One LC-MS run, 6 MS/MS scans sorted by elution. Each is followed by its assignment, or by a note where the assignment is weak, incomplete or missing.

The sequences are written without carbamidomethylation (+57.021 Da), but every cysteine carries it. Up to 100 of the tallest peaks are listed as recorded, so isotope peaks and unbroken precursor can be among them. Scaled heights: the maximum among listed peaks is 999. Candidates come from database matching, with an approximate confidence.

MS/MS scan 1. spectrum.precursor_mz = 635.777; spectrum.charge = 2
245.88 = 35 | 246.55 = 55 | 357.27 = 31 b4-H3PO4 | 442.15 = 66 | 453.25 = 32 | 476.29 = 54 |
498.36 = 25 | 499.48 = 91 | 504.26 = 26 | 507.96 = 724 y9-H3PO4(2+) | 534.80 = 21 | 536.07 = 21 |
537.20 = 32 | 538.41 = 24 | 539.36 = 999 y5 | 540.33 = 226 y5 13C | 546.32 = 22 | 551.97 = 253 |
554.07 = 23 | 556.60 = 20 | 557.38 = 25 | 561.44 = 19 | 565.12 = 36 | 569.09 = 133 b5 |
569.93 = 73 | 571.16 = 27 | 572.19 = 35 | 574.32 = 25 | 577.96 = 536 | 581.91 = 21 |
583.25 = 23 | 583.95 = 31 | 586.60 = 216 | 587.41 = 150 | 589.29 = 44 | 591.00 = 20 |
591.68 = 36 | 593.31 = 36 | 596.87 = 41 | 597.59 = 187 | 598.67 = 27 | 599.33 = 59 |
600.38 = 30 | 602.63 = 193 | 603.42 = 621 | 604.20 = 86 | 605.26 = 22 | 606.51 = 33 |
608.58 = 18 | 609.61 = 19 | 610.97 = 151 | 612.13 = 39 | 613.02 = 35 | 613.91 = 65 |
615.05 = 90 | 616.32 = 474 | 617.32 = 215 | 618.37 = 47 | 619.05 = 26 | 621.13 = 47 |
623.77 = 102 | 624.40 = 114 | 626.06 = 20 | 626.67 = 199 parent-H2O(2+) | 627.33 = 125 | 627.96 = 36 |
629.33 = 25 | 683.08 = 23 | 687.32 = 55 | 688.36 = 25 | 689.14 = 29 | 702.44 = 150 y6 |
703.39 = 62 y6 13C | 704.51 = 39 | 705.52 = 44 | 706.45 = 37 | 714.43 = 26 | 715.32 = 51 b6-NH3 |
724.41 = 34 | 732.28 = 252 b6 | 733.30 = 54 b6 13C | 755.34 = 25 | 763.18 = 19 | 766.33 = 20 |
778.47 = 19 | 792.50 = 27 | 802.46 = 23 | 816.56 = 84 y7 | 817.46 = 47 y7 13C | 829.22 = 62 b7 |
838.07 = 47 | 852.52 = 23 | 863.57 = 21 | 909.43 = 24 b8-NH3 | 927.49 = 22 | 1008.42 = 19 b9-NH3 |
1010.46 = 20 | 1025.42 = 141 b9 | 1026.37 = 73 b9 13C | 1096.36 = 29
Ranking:
* ASS[Phospho]ENYPPVAR [probable, 90%]
* AS[Phospho]SENYPPVAR [unlikely, 5%]
Mods: phosphorylation on S3; Protein match: Sorbin and SH3 domain containing 1 (Sorbs1, A0A668KLG2); Residues: 169-179

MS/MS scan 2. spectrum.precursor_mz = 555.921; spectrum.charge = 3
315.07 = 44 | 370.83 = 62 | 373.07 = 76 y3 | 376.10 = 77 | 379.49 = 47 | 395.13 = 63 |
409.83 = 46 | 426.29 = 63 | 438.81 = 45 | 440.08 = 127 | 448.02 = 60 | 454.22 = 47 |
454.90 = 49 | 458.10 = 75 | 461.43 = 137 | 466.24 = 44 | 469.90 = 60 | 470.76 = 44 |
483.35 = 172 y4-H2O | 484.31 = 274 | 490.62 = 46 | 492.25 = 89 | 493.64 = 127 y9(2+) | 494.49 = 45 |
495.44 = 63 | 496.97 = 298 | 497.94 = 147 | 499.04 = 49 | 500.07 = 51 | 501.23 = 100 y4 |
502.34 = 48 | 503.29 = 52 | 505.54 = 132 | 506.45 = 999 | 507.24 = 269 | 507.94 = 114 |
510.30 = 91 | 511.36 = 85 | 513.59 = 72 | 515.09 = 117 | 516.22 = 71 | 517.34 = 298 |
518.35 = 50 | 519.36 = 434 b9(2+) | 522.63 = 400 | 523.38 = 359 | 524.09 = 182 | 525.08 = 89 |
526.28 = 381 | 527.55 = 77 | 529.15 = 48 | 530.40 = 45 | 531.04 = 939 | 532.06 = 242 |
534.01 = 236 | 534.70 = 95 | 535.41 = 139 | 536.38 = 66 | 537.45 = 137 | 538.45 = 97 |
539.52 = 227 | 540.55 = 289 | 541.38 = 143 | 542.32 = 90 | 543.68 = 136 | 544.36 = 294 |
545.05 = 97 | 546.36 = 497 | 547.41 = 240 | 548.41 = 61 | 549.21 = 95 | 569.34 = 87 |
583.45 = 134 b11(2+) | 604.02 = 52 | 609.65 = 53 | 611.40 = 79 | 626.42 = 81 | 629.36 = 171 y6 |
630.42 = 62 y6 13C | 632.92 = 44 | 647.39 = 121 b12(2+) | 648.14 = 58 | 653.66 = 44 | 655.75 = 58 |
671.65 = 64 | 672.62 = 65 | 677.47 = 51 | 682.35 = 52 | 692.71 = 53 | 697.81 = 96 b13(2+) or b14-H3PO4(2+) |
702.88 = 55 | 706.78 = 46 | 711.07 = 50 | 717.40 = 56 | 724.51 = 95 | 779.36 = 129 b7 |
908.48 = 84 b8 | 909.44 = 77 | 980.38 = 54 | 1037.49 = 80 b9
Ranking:
* KGPT[Phospho]TDVEEAGQTPR [possible, 50%]
* KGPTT[Phospho]DVEEAGQTPR [possible, 45%]
Protein match: Unconventional myosin-XVIIIa (Myo18a, A0A4Y5WWJ7); Residues: 2368-2382

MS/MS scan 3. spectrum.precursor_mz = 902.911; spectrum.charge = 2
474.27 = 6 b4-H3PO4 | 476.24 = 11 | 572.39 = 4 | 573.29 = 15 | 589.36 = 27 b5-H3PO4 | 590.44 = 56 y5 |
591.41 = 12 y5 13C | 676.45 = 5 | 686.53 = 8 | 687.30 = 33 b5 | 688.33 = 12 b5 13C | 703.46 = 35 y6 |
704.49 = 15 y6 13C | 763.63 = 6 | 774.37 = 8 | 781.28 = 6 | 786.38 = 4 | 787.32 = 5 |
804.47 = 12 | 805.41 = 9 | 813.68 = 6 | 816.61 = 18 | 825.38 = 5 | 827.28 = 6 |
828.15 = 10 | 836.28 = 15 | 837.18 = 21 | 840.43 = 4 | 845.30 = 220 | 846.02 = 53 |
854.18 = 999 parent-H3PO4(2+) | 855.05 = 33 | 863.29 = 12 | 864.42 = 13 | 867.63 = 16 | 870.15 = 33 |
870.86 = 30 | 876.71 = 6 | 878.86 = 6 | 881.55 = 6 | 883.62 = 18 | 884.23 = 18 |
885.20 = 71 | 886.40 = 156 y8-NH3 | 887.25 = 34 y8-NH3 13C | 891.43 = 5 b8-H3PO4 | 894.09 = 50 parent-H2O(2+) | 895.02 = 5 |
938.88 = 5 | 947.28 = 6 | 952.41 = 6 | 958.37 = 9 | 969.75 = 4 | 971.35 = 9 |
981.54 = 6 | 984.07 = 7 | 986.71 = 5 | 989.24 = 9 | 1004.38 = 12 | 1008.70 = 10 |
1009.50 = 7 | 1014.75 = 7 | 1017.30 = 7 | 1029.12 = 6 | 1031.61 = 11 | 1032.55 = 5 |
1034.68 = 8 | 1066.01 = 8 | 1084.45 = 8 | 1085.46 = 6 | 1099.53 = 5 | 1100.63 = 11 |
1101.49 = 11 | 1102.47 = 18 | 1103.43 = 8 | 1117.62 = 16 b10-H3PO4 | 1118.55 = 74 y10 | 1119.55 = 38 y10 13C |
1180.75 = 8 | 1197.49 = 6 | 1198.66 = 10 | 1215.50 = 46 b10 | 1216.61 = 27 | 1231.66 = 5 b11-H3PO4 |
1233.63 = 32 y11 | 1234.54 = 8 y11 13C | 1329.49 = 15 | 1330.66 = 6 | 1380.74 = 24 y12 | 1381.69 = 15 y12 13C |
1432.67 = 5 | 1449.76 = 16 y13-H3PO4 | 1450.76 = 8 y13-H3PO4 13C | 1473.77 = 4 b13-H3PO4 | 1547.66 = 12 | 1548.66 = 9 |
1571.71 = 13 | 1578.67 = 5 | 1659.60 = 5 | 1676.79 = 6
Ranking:
* KES[Phospho]FDSQSLINNQSK [confident, 99%]
Mods: phosphorylation on S3; Protein match: Sorbin and SH3 domain containing 2 (Sorbs2, D3Z0N2); Residues: 39-53

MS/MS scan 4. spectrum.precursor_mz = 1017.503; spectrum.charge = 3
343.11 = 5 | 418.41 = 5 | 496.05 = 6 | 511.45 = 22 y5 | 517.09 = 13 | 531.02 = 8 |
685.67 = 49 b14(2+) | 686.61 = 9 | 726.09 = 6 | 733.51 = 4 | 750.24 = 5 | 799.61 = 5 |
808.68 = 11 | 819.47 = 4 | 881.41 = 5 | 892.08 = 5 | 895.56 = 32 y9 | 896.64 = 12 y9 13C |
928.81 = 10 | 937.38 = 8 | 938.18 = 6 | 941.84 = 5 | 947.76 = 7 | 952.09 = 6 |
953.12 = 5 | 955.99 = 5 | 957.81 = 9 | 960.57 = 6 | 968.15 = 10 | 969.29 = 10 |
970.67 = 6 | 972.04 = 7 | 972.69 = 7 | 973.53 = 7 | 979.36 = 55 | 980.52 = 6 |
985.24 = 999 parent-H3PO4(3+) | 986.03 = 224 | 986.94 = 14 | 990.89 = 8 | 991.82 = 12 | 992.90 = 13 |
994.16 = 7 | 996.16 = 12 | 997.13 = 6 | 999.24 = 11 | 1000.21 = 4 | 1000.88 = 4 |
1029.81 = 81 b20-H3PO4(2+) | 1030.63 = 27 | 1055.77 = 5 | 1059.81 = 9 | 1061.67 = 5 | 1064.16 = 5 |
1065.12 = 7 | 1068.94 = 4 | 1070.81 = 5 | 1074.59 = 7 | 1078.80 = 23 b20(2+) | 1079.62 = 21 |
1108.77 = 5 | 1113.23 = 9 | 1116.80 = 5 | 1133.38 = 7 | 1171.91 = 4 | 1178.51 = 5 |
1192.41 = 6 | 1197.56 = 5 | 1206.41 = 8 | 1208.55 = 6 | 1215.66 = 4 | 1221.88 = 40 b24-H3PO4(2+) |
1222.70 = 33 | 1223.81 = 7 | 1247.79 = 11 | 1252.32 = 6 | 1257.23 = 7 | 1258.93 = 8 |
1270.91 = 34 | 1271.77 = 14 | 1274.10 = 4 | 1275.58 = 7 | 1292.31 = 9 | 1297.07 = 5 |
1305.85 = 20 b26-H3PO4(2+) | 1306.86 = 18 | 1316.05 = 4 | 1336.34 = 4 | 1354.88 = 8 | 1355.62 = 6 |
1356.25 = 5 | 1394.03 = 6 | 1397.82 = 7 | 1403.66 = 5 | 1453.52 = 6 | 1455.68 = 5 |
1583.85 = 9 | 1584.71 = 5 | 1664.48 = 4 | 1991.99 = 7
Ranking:
* RGPARPSLPGAPPDEVYLS[Phospho]DSPAEPAPVK [possible, 60%]
* RGPARPSLPGAPPDEVYLSDS[Phospho]PAEPAPVK [unlikely, 20%]
* RGPARPS[Phospho]LPGAPPDEVYLSDSPAEPAPVK [unlikely, 5%]
* something unlisted [unlikely, 15%]
Protein match: Synaptopodin 2-like protein (Synpo2l, Q8BWB1); Residues: 157-185

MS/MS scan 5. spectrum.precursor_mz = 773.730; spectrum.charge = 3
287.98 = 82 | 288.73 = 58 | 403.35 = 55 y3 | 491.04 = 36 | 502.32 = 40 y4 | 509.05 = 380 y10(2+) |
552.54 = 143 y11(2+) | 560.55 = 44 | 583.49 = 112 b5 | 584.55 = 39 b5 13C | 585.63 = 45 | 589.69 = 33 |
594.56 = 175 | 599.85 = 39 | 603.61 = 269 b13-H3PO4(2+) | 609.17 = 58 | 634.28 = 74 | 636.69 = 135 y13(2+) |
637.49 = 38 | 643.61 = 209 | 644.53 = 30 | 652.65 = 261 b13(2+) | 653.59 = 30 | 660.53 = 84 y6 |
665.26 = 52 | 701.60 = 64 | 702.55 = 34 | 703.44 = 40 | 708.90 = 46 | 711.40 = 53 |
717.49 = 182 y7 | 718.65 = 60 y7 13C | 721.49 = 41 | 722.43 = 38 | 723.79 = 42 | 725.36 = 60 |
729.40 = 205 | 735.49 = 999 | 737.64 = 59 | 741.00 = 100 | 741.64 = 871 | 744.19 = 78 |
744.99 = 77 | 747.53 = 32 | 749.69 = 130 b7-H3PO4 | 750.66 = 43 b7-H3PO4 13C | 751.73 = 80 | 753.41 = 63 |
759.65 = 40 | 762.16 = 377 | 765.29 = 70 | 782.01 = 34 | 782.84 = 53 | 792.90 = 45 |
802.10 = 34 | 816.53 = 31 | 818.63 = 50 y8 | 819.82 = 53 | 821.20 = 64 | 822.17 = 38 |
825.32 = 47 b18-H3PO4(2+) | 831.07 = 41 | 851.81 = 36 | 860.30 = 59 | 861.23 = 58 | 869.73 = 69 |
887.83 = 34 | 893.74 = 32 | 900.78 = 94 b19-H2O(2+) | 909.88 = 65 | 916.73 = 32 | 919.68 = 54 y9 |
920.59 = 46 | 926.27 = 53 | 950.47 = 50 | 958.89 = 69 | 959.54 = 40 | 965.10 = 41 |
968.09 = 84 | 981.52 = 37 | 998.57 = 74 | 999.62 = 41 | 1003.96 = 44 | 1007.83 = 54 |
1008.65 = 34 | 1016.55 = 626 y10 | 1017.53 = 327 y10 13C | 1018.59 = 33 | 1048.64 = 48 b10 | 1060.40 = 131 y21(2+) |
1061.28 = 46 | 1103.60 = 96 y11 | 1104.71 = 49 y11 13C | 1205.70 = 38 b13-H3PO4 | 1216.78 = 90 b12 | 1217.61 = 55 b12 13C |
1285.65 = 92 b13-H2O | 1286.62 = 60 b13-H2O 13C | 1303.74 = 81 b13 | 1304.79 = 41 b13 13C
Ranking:
* TVIRLPS[Phospho]GSGPASPTTGSAVDIR [likely, 65%]
* TVIRLPSGS[Phospho]GPASPTTGSAVDIR [unlikely, 30%]
Protein match: AHNAK nucleoprotein (Ahnak, E9Q616); Residues: 205-227

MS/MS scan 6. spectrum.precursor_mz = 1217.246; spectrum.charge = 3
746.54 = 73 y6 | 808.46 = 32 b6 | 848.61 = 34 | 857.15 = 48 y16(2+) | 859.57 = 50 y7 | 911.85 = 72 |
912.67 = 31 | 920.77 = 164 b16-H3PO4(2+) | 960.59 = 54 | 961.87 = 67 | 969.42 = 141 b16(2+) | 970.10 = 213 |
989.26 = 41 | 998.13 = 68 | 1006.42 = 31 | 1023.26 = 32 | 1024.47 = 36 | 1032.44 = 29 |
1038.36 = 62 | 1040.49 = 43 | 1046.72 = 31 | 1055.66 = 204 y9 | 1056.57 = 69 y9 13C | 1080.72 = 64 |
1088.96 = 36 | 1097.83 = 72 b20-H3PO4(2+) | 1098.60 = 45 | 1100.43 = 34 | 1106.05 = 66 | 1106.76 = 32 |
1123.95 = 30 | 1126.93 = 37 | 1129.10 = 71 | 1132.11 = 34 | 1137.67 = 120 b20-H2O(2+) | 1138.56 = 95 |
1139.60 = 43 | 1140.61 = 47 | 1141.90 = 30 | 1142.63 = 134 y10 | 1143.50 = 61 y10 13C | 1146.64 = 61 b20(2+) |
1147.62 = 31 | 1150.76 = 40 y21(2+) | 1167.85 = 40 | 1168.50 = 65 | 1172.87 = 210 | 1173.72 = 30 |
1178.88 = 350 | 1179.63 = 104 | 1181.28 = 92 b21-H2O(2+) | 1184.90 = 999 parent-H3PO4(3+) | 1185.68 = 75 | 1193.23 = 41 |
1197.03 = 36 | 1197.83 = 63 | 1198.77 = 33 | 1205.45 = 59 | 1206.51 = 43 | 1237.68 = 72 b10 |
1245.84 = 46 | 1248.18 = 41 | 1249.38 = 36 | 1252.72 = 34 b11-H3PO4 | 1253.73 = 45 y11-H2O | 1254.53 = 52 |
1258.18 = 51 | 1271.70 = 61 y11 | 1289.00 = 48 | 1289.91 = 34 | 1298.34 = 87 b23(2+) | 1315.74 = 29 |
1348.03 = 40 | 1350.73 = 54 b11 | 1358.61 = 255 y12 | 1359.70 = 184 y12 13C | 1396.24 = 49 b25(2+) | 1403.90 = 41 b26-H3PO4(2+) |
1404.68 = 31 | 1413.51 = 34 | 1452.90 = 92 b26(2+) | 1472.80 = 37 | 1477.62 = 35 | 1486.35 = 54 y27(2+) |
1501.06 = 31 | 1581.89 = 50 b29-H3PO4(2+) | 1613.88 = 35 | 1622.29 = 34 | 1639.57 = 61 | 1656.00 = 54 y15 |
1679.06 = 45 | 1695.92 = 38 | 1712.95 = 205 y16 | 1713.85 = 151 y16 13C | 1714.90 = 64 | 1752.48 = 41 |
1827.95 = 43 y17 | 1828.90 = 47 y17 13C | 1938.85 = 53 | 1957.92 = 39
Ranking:
* KRNS[Phospho]LESQDVLTNQEDGPSISESPVLNIENEK [likely, 65%]
* KRNSLES[Phospho]QDVLTNQEDGPSISESPVLNIENEK [unlikely, 30%]
Protein match: Cardiomyopathy-associated protein 5 (Cmya5, Q70KF4); Residues: 152-183

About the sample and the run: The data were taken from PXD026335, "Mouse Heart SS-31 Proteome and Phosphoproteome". Sample: Mus musculus. The sample: material: heart; extract: phosphopeptide enrichment (Fe-IMAC); method: LTQ Orbitrap Velos, CID ion trap MS/MS. Protease for the digest: trypsin. Fragmentation was carried out by CID. Low-resolution MS/MS; allow 0.5 m/z on fragment masses.